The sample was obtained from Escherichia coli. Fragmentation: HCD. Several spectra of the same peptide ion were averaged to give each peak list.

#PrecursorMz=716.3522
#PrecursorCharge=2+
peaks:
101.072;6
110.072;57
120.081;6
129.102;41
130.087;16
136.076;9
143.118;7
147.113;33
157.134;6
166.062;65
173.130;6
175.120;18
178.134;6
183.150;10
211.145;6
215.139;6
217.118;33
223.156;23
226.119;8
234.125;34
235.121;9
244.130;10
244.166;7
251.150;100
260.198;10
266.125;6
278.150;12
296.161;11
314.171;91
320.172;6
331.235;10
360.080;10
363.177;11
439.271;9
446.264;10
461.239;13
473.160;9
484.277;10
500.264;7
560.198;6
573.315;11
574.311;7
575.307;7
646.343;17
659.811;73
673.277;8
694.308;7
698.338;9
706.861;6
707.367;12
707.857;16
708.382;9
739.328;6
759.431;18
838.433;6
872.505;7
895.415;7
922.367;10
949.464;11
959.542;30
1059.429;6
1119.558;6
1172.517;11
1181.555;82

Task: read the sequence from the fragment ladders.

The uncharged mass of the precursor at m/z 716.3522 (2+) is 1430.690 Da.

The y series goes from the C-terminus, and its starting value is water plus a proton (19.018):
y1 147.113: +128.095 = K
y2 260.198: +113.085 = L/I
y3 331.235: +71.037 = A
y4 446.264: +115.029 = D
y5 575.307: +129.043 = E
y6 646.343: +71.036 = A
y7 759.431: +113.088 = L/I
y8 872.505: +113.074 = L/I
y9 959.542: +87.037 = S
y10 1181.555: +222.013 = C(+119.00)
The whole peptide (MH+) lies 250.14 above the last y ion, matching a mass that would fit H + L/I

b series | from N-terminus | start H+ (1.007):
b2 251.150: +250.143 = a mass that would fit H + L/I
b3 473.160: +222.010 = C(+119.00)
b4 560.198: +87.038 = S
b5 673.277: +113.079 = L/I
b? 1172.517: +499.240 = residues left unassigned
Taking water and the last b ion from MH+ leaves 241.17 = a mass that would fit K + L/I

Combined: (250.143 Da)C(cys)SLLAEDALK. These steps give only the mass of each gap. Read L as L or I.

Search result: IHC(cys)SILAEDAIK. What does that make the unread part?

IH accounts for the 250.143 gap (calc. 250.143).
Its calculated mass is 1430.690 Da, and the precursor gives 1430.690.

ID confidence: 99%
Ion assignments: 110.072 (imm H) | 129.102 (y1-18) | 130.087 (y1-17) | 147.113 (y1) | 223.156 (a2) | 251.150 (b2) | 260.198 (y2) | 296.161 (internal-LAE-18) | 314.171 (internal-LAE) | 331.235 (y3) | 360.080 (internal-HC(cys)) | 446.264 (y4) | 473.160 (b3) | 560.198 (b4) | 575.307 (y5) | 646.343 (y6) | 659.811 (y11^2) | 673.277 (b5) | 759.431 (y7) | 872.505 (y8) | 959.542 (y9) | 1172.517 (b10) | 1181.555 (y10)